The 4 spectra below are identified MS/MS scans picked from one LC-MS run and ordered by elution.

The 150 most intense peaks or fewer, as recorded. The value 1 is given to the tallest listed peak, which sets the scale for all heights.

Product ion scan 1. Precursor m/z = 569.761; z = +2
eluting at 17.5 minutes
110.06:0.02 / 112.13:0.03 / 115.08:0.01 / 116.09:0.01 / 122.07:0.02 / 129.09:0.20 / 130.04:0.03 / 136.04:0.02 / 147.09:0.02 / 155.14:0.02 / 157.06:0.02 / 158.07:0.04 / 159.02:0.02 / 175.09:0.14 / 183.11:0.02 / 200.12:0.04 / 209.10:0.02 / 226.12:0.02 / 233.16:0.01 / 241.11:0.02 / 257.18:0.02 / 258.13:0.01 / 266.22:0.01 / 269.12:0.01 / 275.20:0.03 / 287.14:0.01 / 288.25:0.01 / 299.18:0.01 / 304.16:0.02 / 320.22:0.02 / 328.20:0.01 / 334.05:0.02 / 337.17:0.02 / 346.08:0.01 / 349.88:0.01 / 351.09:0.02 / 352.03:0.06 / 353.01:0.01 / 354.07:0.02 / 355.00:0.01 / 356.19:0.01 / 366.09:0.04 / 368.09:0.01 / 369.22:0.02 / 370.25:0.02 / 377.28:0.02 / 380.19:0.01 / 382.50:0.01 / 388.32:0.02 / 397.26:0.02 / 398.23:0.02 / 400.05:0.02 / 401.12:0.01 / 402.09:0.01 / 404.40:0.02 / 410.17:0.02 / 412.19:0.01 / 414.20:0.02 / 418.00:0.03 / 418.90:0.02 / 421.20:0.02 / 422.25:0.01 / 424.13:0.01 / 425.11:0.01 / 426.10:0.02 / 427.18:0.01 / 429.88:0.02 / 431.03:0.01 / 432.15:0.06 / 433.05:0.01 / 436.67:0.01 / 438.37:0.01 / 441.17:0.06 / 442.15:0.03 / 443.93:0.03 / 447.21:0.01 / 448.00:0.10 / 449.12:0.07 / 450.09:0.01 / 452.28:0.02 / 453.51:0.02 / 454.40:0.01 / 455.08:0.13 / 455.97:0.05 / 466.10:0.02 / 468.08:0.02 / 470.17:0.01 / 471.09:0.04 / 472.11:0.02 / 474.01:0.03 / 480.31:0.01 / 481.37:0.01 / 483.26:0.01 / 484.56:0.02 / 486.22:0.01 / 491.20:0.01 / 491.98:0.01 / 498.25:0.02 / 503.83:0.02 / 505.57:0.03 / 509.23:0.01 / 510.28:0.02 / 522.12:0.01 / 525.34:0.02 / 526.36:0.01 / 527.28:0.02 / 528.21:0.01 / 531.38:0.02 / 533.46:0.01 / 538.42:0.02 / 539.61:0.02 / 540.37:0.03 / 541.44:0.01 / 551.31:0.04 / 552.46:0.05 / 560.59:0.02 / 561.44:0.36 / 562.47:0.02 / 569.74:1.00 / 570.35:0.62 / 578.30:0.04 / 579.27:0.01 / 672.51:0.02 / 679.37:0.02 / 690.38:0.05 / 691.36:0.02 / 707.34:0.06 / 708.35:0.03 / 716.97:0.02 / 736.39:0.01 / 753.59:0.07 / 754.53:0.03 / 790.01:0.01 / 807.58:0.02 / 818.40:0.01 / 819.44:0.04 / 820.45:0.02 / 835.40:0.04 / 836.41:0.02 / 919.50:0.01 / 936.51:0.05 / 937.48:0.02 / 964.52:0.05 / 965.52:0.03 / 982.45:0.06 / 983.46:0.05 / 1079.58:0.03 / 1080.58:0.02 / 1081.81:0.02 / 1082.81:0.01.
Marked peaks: 175.09 (y1); 304.16 (y2); 690.38 (y5); 819.44 (y6); 982.45 (y7); 320.22 (b2); 578.30 (b4); 707.34 (b5); 835.40 (b6); 964.52 (b7); 158.07 (y1-17); 818.40 (b6-17); 129.09 (a1); 136.04 (immonium Y); 579.27 (b4 13C); 691.36 (y5 13C); 708.35 (b5 13C); 820.45 (y6 13C); 836.41 (b6 13C); 983.46 (y7 13C)
Match: RYEEEQER [near certain, 99%]

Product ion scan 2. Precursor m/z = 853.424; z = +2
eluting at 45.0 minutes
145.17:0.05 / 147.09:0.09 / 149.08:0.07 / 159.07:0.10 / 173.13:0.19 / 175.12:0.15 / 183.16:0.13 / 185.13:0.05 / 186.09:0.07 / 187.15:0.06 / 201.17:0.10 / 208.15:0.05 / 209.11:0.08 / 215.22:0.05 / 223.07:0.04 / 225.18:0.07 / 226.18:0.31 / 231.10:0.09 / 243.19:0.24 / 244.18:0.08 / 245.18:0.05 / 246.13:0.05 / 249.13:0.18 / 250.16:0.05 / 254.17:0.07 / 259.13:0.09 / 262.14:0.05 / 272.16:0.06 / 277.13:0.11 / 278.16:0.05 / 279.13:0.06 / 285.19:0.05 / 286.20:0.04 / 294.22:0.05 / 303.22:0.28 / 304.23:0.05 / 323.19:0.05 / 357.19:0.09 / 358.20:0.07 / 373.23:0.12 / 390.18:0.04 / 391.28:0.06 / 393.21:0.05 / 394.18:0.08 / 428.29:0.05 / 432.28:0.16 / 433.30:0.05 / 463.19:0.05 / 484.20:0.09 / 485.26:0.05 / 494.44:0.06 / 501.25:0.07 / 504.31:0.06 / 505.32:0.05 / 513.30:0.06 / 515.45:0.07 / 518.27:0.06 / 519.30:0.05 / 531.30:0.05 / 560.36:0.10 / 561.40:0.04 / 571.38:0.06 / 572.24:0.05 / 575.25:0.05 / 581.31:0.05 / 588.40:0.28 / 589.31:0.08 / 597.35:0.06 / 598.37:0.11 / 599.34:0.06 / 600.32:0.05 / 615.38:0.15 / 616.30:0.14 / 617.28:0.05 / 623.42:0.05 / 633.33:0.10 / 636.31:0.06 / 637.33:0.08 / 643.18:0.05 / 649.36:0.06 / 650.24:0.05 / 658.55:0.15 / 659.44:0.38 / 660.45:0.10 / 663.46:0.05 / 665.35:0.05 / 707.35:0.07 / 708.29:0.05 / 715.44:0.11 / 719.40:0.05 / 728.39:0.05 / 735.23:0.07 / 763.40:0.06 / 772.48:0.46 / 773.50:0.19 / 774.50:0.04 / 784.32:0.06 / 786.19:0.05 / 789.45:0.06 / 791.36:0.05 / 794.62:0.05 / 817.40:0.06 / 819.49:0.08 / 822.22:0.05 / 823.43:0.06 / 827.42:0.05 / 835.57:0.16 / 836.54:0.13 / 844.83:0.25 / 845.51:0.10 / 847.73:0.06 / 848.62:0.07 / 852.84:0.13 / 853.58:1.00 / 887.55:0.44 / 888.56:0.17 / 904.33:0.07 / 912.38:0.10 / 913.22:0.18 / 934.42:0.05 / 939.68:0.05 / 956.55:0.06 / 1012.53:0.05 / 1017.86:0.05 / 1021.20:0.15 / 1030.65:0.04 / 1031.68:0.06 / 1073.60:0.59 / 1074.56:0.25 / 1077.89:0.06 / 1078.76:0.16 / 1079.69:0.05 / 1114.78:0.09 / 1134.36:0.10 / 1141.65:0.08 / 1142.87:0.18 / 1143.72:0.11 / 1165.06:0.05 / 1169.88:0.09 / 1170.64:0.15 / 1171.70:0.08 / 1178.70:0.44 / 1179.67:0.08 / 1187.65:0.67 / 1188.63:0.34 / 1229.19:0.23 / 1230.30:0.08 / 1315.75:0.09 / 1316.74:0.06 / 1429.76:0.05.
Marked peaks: 175.12 (y1); 303.22 (y2); 432.28 (y3); 531.30 (y4); 588.40 (y5); 659.44 (y6); 772.48 (y7); 887.55 (y8); 1073.60 (y9); 1187.65 (y10); 1315.75 (y11); 658.55 (y11^2); 1429.76 (y12); 715.44 (y12^2); 277.13 (b2); 391.28 (b3); 519.30 (b4); 633.33 (b5); 819.49 (b6); 934.42 (b7); 285.19 (y2-18); 513.30 (y4-18); 571.38 (y5-17); 1170.64 (y10-17); 259.13 (b2-18); 373.23 (b3-18); 501.25 (b4-18); 615.38 (b5-18); 1030.65 (b8-17); 249.13 (a2); 791.36 (a6); 844.83 (parent-18^2); 159.07 (immonium W); 433.30 (y3 13C); 589.31 (y5 13C); 660.45 (y6 13C); 773.50 (y7 13C); 888.56 (y8 13C); 1074.56 (y9 13C); 1171.70 (y10-17 13C); 1188.63 (y10 13C); 1316.74 (y11 13C)
Match: EFNKNWDLAGVEQR [near certain, 99%]

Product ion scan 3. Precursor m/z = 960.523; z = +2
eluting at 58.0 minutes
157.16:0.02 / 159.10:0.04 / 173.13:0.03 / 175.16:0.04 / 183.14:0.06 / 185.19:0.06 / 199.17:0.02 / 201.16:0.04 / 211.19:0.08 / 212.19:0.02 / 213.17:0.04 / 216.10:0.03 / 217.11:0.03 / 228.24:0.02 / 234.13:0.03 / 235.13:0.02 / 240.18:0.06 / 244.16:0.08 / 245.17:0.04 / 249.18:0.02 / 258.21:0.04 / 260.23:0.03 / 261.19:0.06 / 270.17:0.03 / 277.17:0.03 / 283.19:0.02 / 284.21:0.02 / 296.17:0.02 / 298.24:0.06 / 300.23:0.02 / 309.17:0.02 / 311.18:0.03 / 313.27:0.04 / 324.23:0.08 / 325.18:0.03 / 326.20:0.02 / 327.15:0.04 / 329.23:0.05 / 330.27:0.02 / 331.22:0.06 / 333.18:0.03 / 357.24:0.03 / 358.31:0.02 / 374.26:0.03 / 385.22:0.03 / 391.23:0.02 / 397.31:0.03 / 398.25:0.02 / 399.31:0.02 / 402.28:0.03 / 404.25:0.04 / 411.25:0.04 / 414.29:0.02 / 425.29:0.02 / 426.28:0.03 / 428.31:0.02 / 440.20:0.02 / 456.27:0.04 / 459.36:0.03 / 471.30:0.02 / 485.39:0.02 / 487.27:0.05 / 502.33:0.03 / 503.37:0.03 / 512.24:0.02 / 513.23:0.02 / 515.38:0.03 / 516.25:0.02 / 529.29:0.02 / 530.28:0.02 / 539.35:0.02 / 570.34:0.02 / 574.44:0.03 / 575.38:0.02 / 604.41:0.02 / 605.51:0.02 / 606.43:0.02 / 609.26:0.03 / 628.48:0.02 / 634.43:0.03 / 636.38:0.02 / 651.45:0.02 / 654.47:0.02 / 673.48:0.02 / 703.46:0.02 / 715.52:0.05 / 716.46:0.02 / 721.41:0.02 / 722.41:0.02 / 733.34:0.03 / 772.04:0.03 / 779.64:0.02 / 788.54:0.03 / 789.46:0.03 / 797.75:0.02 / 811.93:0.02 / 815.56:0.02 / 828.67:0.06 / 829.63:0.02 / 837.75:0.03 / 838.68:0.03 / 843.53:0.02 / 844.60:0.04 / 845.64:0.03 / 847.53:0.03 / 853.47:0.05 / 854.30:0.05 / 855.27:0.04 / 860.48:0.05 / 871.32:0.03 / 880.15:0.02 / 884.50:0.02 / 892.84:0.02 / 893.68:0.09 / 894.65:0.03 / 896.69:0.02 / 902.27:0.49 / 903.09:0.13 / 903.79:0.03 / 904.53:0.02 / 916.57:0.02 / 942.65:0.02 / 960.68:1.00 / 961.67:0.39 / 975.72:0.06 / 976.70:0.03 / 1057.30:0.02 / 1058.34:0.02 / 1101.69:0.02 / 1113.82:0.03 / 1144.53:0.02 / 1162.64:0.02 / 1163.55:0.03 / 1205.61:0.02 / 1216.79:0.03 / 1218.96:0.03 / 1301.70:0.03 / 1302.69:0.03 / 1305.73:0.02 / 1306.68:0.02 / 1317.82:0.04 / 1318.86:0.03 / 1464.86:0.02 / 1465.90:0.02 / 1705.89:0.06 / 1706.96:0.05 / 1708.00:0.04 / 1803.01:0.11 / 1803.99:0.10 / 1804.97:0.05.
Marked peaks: 260.23 (y2); 331.22 (y3); 402.28 (y4); 515.38 (y5); 628.48 (y6); 715.52 (y7); 844.60 (y8); 487.27 (y9^2); 1101.69 (y10); 1216.79 (y11); 1317.82 (y12); 1464.86 (y13); 213.17 (b2); 327.15 (b3); 456.27 (b4); 1205.61 (b10); 313.27 (y3-18); 385.22 (y4-17); 309.17 (b3-18); 185.19 (a2); 428.31 (a4); 716.46 (y7 13C); 1318.86 (y12 13C)
Match: LVNEFTDEKESLLAALK [very likely, 90%]

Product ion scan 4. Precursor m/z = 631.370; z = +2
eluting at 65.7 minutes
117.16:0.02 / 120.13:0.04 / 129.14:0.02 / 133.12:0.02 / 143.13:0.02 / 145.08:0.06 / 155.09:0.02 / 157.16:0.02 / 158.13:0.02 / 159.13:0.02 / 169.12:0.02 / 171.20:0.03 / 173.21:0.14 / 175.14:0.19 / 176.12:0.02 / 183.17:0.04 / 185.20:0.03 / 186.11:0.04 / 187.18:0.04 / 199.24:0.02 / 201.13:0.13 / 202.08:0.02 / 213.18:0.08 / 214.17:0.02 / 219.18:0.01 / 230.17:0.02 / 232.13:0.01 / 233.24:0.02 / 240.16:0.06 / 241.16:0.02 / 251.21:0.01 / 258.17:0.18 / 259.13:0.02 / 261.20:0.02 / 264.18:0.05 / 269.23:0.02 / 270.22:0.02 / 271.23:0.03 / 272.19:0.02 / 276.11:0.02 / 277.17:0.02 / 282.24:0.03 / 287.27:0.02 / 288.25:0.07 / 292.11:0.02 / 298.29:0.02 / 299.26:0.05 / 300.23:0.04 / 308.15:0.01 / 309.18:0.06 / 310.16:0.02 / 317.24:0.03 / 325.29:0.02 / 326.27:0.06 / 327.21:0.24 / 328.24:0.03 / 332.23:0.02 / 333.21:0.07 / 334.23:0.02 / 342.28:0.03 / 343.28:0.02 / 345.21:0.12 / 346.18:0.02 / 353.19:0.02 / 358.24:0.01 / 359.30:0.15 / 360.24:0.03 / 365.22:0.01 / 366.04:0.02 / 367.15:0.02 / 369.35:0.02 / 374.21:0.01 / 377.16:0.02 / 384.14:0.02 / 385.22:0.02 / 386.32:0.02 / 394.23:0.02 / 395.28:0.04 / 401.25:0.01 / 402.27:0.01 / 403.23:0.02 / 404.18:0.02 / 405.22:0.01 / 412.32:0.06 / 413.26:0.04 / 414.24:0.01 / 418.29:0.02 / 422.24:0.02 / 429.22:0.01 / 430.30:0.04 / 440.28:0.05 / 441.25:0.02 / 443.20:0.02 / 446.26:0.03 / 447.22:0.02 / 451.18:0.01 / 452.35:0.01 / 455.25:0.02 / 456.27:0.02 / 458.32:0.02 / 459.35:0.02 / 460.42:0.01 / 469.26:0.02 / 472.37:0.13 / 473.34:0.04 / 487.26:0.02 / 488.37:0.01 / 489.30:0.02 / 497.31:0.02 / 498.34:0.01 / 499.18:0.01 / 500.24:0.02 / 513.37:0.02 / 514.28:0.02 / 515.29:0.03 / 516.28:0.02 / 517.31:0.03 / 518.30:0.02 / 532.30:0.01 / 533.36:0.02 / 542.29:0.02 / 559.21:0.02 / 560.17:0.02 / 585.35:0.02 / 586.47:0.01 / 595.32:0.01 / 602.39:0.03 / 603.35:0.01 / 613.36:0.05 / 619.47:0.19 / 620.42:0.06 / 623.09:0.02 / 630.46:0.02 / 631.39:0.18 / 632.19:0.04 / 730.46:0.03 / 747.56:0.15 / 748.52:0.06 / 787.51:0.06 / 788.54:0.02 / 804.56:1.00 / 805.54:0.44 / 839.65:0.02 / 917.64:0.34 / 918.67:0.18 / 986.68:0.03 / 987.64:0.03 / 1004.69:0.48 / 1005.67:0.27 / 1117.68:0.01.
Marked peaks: 175.14 (y1); 288.25 (y2); 359.30 (y3); 472.37 (y4); 619.47 (y5); 747.56 (y6); 804.56 (y7); 917.64 (y8); 1004.69 (y9); 145.08 (b2); 258.17 (b3); 345.21 (b4); 458.32 (b5); 515.29 (b6); 157.16 (y1-18); 271.23 (y2-17); 342.28 (y3-17); 602.39 (y5-17); 730.46 (y6-17); 787.51 (y7-17); 986.68 (y9-18); 240.16 (b3-18); 327.21 (b4-18); 440.28 (b5-18); 317.24 (a4); 430.30 (a5); 120.13 (immonium F); 360.24 (y3 13C); 441.25 (b5-18 13C); 473.34 (y4 13C); 603.35 (y5-17 13C); 620.42 (y5 13C); 748.52 (y6 13C); 788.54 (y7-17 13C); 805.54 (y7 13C); 918.67 (y8 13C); 1005.67 (y9 13C)
Match: SGLSLGQFIAIR [near certain, 99%]

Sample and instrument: Species sampled: Trypanosoma brucei. Experimental condition: strain: procyclic form 29-13; material: mitochondrial extract; extract: streptavidin pulldown of biotinylated proteins; genotype: RESC8-TurboID, RESC14 RNAi. Enzyme used for proteolysis: trypsin. These are HCD spectra acquired on Orbitrap Fusion Lumos. Fragments were measured at unit resolution, so match them within 0.5 m/z.